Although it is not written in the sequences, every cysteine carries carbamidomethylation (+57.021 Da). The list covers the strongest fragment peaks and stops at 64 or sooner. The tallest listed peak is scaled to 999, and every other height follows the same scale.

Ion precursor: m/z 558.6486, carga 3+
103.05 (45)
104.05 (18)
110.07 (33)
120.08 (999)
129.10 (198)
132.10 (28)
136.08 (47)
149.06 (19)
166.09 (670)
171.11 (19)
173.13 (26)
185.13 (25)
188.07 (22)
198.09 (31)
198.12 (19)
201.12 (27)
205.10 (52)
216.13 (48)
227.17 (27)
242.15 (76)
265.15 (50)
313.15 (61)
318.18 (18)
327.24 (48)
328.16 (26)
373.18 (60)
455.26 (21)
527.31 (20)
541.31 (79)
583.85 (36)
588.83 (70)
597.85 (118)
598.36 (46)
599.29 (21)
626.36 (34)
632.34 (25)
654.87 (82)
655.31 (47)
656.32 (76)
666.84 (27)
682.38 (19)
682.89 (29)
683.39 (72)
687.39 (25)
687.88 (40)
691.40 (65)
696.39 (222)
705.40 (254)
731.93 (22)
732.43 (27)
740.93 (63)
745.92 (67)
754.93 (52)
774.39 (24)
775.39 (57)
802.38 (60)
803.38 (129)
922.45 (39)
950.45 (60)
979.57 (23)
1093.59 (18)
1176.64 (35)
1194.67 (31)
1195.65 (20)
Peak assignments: y1 +F at 166.09, y2 +V at 265.15, b2 +KS at 216.13, b10^2 at 541.31, b11^2 +L at 597.85, b12^2 +G at 626.36, b13^2 +G at 654.87, b14^2 +T at 705.40, b15^2 +V at 754.93, b2-18 at 198.12, b14-18^2 at 696.39, b15-18^2 at 745.92, int(LG) at 171.11, int(TV-28) at 173.13, int(TV) at 201.12, int(IL) at 227.17, imm F at 120.08
Candidate peptides:
* KSPNGTIRNILGGTVF [90%]
Modifications: none; Chemical formula: C74H124N22O22; Calculated monoisotopic mass: 1672.9261 Da; Precursor error: -1.2 ppm; Intensity explained: 58%; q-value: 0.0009; Precursor neutral mass: 1672.924 Da; Residues the ladder does not order: K1-S2, P3-I10

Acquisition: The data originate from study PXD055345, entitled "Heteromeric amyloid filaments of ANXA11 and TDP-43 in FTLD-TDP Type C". Material from Homo sapiens was analysed. Conditions of this sample: material: prefrontal cortex, sarkosyl-insoluble filament extract; clinical group: FTLD-TDP type C; extract: sarkosyl-insoluble, chymotrypsin digest; fraction: 4. Digestion was done with chymotrypsin. MS/MS on Q Exactive Plus, fragmentation by HCD.